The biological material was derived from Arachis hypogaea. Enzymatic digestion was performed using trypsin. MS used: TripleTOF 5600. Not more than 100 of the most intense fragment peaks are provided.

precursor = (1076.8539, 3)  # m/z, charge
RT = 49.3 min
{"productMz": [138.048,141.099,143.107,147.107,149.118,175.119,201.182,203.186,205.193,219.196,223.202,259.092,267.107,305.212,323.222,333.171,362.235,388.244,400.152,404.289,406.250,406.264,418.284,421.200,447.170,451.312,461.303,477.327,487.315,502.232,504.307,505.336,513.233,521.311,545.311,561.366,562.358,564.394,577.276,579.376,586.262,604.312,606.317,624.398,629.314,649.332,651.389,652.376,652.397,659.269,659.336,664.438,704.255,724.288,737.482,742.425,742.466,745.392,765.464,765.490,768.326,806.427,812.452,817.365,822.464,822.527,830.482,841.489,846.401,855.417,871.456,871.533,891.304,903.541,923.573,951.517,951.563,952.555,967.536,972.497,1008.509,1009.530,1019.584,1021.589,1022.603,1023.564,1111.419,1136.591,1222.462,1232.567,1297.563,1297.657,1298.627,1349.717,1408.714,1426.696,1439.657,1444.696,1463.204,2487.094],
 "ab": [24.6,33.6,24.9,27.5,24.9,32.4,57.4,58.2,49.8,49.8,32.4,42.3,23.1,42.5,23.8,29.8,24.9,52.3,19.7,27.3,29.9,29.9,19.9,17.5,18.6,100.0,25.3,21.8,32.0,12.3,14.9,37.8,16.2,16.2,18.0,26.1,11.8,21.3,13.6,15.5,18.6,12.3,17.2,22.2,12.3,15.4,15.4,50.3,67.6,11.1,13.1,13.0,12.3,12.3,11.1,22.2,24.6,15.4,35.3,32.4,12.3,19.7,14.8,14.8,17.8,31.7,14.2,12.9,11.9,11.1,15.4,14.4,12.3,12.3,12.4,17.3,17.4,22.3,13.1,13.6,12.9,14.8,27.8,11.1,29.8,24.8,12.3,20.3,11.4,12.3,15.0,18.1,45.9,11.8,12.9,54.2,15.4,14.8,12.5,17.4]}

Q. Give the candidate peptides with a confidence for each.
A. [iTRAQ8plex]-TVFLGEAC[Carbamidomethyl]DELGGMFC[Carbamidomethyl]EHEYQK[iTRAQ8plex] - firm, 99%

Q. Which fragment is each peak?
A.
- y1, 451.312
- y2, 579.376
- y8, 1444.696
- b1, 406.264
- b2, 505.336
- b3, 652.397
- b4, 765.490
- b6, 951.563
- b7, 1022.603
- b9, 1297.657
- b10, 1426.696
- b19, 2487.094
- y2-NH3, 562.358
- b2-H2O, 487.315
- a2, 477.327
- a3, 624.398

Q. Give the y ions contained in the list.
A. y1, y2 and y8.

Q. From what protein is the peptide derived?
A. Light-regulated protein (Ahy_A06g029487, A0A445CTC5), residues 115 to 136; the same sequence is also encoded elsewhere (other genes: 1).